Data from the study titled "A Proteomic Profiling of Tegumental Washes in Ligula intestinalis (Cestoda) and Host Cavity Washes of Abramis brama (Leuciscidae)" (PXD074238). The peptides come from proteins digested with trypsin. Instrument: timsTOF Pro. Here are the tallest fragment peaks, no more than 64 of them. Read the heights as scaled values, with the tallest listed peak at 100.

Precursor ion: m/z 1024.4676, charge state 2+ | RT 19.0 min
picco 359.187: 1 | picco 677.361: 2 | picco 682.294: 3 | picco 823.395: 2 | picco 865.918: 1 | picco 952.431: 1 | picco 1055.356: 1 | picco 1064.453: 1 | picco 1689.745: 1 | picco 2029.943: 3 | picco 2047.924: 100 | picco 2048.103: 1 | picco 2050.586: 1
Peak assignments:
359.19 y3
823.40 y7
682.29 b6
1689.75 b15
2047.92 precursor
What it could be: {"SMTPHQHASFTPETHPDK": "60%"}
Neutral mass: 2046.921 Da